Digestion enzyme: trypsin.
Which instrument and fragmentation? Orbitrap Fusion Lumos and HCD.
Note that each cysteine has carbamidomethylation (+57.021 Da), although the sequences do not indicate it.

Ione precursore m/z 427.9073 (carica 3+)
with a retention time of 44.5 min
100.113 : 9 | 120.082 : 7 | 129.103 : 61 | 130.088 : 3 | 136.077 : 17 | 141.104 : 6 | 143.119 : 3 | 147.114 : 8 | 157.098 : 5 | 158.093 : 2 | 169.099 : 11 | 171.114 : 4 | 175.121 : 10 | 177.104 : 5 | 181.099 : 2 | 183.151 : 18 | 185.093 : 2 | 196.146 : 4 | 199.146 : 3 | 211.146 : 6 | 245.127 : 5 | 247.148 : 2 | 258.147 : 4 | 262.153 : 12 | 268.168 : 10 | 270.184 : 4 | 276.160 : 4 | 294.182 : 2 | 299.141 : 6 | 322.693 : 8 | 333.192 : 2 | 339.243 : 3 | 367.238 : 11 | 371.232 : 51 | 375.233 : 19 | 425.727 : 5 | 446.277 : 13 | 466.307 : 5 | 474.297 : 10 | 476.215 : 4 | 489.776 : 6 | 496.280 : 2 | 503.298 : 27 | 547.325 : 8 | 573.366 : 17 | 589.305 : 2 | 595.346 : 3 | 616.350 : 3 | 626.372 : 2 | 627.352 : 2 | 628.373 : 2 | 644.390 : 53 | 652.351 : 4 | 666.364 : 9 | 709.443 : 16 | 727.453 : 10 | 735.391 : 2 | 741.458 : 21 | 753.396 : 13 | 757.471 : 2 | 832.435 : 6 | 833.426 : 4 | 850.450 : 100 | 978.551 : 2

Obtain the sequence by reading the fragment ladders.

The precursor at m/z 427.9073, charge 3+, has a neutral mass of 1280.700 Da.

y-ion ladder, read starting at the C-terminus, from H2O plus a proton (19.018):
y1 175.121: +156.103 = R
y2 262.153: +87.032 = S
y4 446.277: +184.124 = a gap, perhaps A + L/I
y5 503.298: +57.021 = G
y6 666.364: +163.066 = Y
y7 753.396: +87.032 = S
y8 850.450: +97.054 = P
y9 978.551: +128.101 = K
Final y -> MH+: 303.16 = a gap, perhaps F + R, or M(+15.99) + R

Beginning at a proton (1.007), read the b ions from the N-terminus:
b 157.098: +156.091 = a gap, perhaps R, or G + V
b 616.350: +459.252 = an open gap

Between the cleavages of b 157.098 and y 978.551, by the precursor mass: 147.07 = F

So far the sequence reads [gap 156.091]FKPSYG[gap 184.124]SR, with masses in place of the unread parts.

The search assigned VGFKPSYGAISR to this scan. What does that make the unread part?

156.091 Da is VG, whose residues add up to 156.090.
184.124 Da is AI, whose residues add up to 184.121.
Peptide mass: 1280.688 Da (calculated).

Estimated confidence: near certain
Explained peaks: 120.082 = immonium F | 129.103 = a2 | 136.077 = immonium Y | 157.098 = b2 | 158.093 = y1-NH3 | 175.121 = y1 | 185.093 = int(PS) | 245.127 = y2-NH3 | 262.153 = y2 | 333.192 = int(GFK) | 425.727 = y8^2 | 446.277 = y4 | 476.215 = int(PSYGA) | 489.776 = y9^2 | 503.298 = y5 | 589.305 = int(PSYGAI) | 616.350 = b6 | 666.364 = y6 | 735.391 = y7-H2O | 753.396 = y7 | 832.435 = y8-H2O | 833.426 = y8-NH3 | 850.450 = y8 | 978.551 = y9